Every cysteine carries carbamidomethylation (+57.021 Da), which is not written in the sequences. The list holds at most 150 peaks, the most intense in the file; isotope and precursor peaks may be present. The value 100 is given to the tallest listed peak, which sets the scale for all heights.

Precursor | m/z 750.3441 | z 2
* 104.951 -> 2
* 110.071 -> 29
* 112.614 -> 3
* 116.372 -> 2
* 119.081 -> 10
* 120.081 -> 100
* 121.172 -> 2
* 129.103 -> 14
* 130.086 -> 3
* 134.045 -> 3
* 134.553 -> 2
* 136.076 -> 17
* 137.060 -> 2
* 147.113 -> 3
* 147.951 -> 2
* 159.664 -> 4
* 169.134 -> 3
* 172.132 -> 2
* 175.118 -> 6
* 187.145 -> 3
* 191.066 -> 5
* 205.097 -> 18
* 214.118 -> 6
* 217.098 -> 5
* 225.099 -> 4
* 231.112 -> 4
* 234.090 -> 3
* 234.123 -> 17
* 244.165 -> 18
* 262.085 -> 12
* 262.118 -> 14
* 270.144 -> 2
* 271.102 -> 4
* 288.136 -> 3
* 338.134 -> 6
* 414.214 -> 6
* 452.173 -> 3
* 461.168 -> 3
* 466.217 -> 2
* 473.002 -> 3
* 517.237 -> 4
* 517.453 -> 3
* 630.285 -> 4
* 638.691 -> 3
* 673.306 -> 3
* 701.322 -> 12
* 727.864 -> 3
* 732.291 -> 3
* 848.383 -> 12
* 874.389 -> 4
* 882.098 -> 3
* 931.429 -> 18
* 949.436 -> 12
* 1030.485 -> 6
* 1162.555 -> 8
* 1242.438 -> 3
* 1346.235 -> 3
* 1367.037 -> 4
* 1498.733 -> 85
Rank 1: LYHSEAFTVNFGD
Confidence in the match: 0.99
Mass error: +0.5 ppm
Backbone bonds with an ion: 9 of 12
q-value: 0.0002
Measured neutral mass: 1498.674 Da
Peptide ends: one end was not made by the enzyme
Fragment assignments: 110.071 -> imm(H), 120.081 -> imm(F), 134.045 -> y1, 136.076 -> imm(Y), 191.066 -> y2, 205.097 -> FG internal, 214.118 -> VN internal, 225.099 -> HS internal, 234.123 -> NF-CO internal, 262.118 -> NF internal, 338.134 -> y3, 414.214 -> b3, 452.173 -> y4, 466.217 -> b8-H2O^2+, 630.285 -> b5, 701.322 -> b6, 848.383 -> b7, 931.429 -> b8-H2O, 949.436 -> b8, 1030.485 -> b9-H2O, 1162.555 -> b10

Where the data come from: In terms of species, the sample is from Homo sapiens. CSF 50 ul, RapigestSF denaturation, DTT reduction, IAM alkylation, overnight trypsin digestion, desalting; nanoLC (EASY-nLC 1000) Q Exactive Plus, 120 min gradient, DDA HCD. Sample details: material: cerebrospinal fluid. The proteins underwent trypsin digestion. Fragments with a clear isotope pattern were recalculated as singly charged ions.